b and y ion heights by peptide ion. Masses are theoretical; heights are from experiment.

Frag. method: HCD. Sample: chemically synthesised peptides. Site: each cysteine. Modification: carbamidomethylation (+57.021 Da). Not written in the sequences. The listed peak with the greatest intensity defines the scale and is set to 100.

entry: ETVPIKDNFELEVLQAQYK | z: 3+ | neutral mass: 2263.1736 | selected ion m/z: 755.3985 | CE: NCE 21
#m/z	Relative	label
147.113	12.0	y1+
231.098	12.1	b2+
310.176	22.3	y2+
319.169	1.0	y5++
330.166	21.3	b3+
375.711	7.1	y6++
425.245	9.7	y7++
427.219	1.0	b4+
438.235	14.1	y3+
489.766	4.8	y8++
509.272	45.3	y4+
522.772	2.4	b9++
540.303	4.8	b5+
546.308	14.4	y9++
587.293	21.8	b10++
610.830	2.1	y10++
637.330	71.1	y5+
643.835	22.0	b11++
684.364	1.6	y11++
708.356	80.5	b12++
741.385	1.1	y12++
750.414	100.0	y6+
757.891	48.3	b13++
783.425	1.0	b7+
814.432	12.7	b14++
849.483	49.2	y7+
862.946	2.2	y14++
878.462	4.2	b15++
897.468	2.7	b8+
913.980	8.7	b16++
919.488	1.0	y15++
968.015	60.2	y16++
978.010	3.4	b17++
978.525	37.4	y8+
1017.549	7.7	y17++
1044.536	4.5	b9+
1059.541	4.8	b18++
1068.073	0.5	y18++
1091.609	16.0	y9+
1173.579	15.9	b10+
1220.652	2.8	y10+
1286.663	4.6	b11+
1415.705	6.2	b12+
1514.774	2.6	b13+
1627.858	0.8	b14+
//

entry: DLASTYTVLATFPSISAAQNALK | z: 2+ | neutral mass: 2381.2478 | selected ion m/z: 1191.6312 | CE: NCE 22
#m/z	Relative	label
550.309	8.0	y11++
651.298	9.0	b6+
715.410	8.6	y7+
802.442	12.6	y8+
851.415	9.8	b8+
964.499	16.2	b9+
1035.536	14.0	b10+
1099.611	100.0	y11+
1136.583	9.2	b11+
1246.679	37.2	y12+
1283.652	8.9	b12+
1347.727	41.8	y13+
1418.764	27.9	y14+
1531.848	39.2	y15+
//

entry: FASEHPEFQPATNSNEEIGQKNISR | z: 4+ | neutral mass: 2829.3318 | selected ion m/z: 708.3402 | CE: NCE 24
#m/z	Relative	label
175.119	0.9	y1+
219.113	12.7	b2+
262.151	0.9	y2+
306.145	1.3	b3+
375.235	0.7	y3+
399.674	1.2	b7++
401.730	1.5	y7++
458.272	3.1	y8++
473.209	4.8	b8++
489.278	1.7	y4+
522.793	0.9	y9++
530.601	2.6	y14+++
537.238	32.3	b9++
572.246	5.2	b5+
585.764	7.9	b10++
586.631	62.9	y16+++
617.373	0.8	y5+
621.283	6.3	b11++
644.336	4.7	y11++
671.807	3.4	b12++
687.852	10.6	y12++
744.874	21.5	y13++
753.705	2.2	y20+++
795.398	50.5	y14++
798.342	3.8	b7+
802.453	2.8	y7+
819.375	1.2	b22+++
830.916	12.0	y15++
871.416	24.5	y23+++
879.442	100.0	y16++
895.095	4.1	y24+++
915.537	1.2	y8+
945.410	11.1	b8+
1044.580	1.2	y9+
1073.469	25.8	b9+
1130.054	1.6	y20++
1241.559	1.2	b11+
//

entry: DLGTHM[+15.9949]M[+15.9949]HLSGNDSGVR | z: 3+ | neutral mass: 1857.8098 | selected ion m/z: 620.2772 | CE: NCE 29
#m/z	Relative	label
175.119	8.8	y1+
229.118	21.6	b2+
286.140	8.7	b3+
331.209	2.1	y3+
387.187	3.2	b4+
396.186	1.3	y8++
418.241	34.1	y4+
452.728	4.8	y9++
478.192	27.0	b8++
524.246	3.1	b5+
533.268	6.4	y5+
534.734	14.2	b9++
578.250	8.0	b10++
594.775	2.4	y11++
606.760	2.4	b11++
647.311	5.9	y6+
663.782	3.4	b12++
668.293	9.7	y12++
671.282	2.2	b6+
704.332	32.3	y7+
721.295	6.1	b13++
736.822	16.5	y13++
787.346	4.0	y14++
791.364	100.0	y8+
815.857	41.3	y15++
818.317	3.7	b7+
904.448	18.1	y9+
955.376	8.4	b8+
1041.507	2.8	y10+
1188.543	1.7	y11+
//

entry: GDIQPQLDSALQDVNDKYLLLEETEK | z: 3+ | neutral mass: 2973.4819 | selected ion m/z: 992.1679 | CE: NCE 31
#m/z	Relative	label
147.113	11.1	y1+
173.056	4.7	b2+
276.155	5.2	y2+
286.140	66.6	b3+
377.203	24.5	y3+
414.198	5.6	b4+
506.246	26.7	y4+
511.251	4.7	b5+
635.288	37.0	y5+
748.372	41.6	y6+
797.422	3.7	y13++
854.936	4.2	y14++
861.456	27.3	y7+
918.965	3.5	y15++
974.540	22.0	y8+
1011.026	11.5	y17++
1054.542	25.3	y18++
1112.055	24.4	y19++
1137.604	23.0	y9+
1232.626	5.7	y21++
1265.699	14.7	y10+
1281.153	100.0	y22++
1380.726	4.0	y11+
1494.769	15.5	y12+
1593.837	9.5	y13+
//

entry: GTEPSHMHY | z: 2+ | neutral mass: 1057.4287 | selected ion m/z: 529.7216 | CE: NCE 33
#m/z	Relative	label
159.076	22.0	b2+
182.081	12.2	y1+
288.119	1.8	b3+
294.123	3.9	y4++
319.140	35.6	y2+
337.639	6.4	y5++
386.166	48.1	y6++
439.185	6.6	b8++
450.181	19.5	y3+
450.687	2.0	y7++
501.211	1.7	y8++
587.240	16.9	y4+
609.263	2.7	b6+
674.271	25.8	y5+
740.303	2.1	b7+
771.324	100.0	y6+
877.362	2.3	b8+
900.367	7.4	y7+
//

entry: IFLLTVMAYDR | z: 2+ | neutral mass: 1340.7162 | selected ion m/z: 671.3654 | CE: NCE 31
#m/z	Relative	label
175.119	43.2	y1+
261.160	97.7	b2+
374.244	39.8	b3+
524.246	21.7	y4+
655.287	46.4	y5+
754.355	36.5	y6+
855.403	100.0	y7+
968.487	81.0	y8+
1081.571	72.5	y9+
1228.639	16.4	y10+
//

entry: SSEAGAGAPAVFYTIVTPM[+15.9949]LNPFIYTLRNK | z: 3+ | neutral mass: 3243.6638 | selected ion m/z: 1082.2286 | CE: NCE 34
#m/z	Relative	label
147.113	9.9	y1+
175.071	39.3	b2+
261.156	7.0	y2+
304.114	65.0	b3+
375.151	29.7	b4+
417.257	11.3	y3+
432.173	22.2	b5+
503.210	21.6	b6+
530.341	15.4	y4+
560.231	24.2	b7+
576.332	11.3	y9++
631.268	32.9	b8+
631.389	28.7	y5+
633.354	8.4	y10++
794.452	86.7	y6+
799.358	7.3	b10+
811.940	34.6	y13++
862.464	13.0	y14++
907.536	20.3	y7+
1054.604	13.4	y8+
1151.657	100.0	y9+
1265.700	33.7	y10+
1307.709	21.1	y22++
1371.738	10.0	y24++
1378.784	14.1	y11+
1622.872	92.7	y13+
1723.920	45.3	y14+
1822.988	31.2	y15+
//

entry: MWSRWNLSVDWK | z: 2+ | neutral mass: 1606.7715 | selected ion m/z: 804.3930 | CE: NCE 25
#m/z	Relative	label
147.113	11.7	y1+
333.192	81.0	y2+
448.219	12.1	y3+
634.320	6.8	y5+
638.301	6.2	b10++
645.833	2.4	y10++
731.340	4.1	b11++
861.382	3.1	b6+
974.466	9.9	b7+
1047.526	2.7	y8+
1061.499	5.8	b8+
1160.567	16.7	b9+
1275.594	100.0	b10+
1290.659	3.5	y10+
1461.673	16.9	b11+
//

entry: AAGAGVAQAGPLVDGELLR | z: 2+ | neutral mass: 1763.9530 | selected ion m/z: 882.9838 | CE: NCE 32
#m/z	Relative	label
143.081	3.2	b2+
175.119	17.8	y1+
200.103	24.8	b3+
271.140	11.4	b4+
288.203	4.2	y2+
328.162	24.9	b5+
401.287	8.3	y3+
427.230	26.8	b6+
498.267	13.7	b7+
530.330	2.8	y4+
587.351	62.3	y5+
626.326	8.3	b8+
697.363	8.8	b9+
702.378	18.5	y6+
801.446	8.1	y7+
1011.583	46.4	y9+
1068.605	100.0	y10+
1139.642	73.9	y11+
1267.700	36.5	y12+
1338.738	78.1	y13+
1437.806	4.8	y14+
1494.828	9.3	y15+
//

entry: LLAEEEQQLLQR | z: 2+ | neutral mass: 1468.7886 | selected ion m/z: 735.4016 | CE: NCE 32
#m/z	Relative	label
175.119	24.9	y1+
227.175	81.3	b2+
298.213	21.5	b3+
303.178	34.1	y2+
393.235	0.7	y6++
416.262	42.5	y3+
427.255	6.5	b4+
522.278	0.6	y8++
529.346	30.9	y4+
556.298	2.8	b5+
586.799	1.1	y9++
622.318	1.7	y10++
657.404	32.1	y5+
678.859	0.9	y11++
685.340	2.4	b6+
785.463	40.6	y6+
813.399	2.1	b7+
914.505	48.8	y7+
941.457	5.0	b8+
1043.548	57.8	y8+
1054.542	2.3	b9+
1172.591	45.3	y9+
1243.628	100.0	y10+
1356.712	5.6	y11+
//